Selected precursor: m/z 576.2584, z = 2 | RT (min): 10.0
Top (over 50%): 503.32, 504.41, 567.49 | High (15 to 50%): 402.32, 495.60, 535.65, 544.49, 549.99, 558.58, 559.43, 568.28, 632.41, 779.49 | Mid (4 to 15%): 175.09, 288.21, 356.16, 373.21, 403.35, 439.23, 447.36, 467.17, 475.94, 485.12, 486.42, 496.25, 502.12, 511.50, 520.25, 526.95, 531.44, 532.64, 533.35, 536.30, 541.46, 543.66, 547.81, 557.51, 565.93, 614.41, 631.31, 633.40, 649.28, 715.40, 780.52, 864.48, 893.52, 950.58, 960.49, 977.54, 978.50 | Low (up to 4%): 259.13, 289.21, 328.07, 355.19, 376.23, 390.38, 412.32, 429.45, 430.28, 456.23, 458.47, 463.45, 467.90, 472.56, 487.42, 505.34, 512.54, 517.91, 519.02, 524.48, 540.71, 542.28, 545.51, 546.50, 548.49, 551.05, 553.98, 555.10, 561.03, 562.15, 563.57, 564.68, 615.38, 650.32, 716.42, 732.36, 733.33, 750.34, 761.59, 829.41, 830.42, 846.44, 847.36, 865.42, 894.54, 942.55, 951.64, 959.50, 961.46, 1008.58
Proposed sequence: SGGGNM[Oxidation]ETNIR 99%
Modifications: oxidation on M6
Mass error: -1.2 ppm
Matched intensity: 57%
Cleavages seen: 9 of 10
Precursor neutral mass: 1150.502 Da
Peak identities:
175.09	y1
259.13	b4
288.21	y2
355.19	b5-H2O
356.16	b5-NH3
373.21	b5
402.32	y3
403.35	y3 isotope
447.36	y7^2+
475.94	y8^2+
503.32	y4
504.41	y9^2+
520.25	b6
567.49	p-H2O^2+
614.41	y5-H2O
631.31	b7-H2O
632.41	y5
633.40	y5 isotope
649.28	b7
650.32	b7 isotope
732.36	b8-H2O
750.34	b8
779.49	y6
780.52	y6 isotope
846.44	b9-H2O
847.36	b9-NH3
864.48	b9
865.42	b9 isotope
893.52	y7
894.54	y7 isotope
950.58	y8
951.64	y8 isotope
959.50	b10-H2O
960.49	b10-NH3
961.46	b10-NH3 isotope
977.54	b10
978.50	b10 isotope

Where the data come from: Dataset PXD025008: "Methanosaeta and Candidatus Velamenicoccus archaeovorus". Experimental condition: run type: fraction series; organism: Methanosaeta and Candidatus Velamenicoccus archaeovorus (enrichment culture); material: cells; medium: methanogenic medium with limonene as carbon source; fraction: gel slice 10. The proteins were cleaved with trypsin. Measured on LTQ Orbitrap Velos (CID). Fragments were measured at unit resolution, so match them within 0.5 m/z.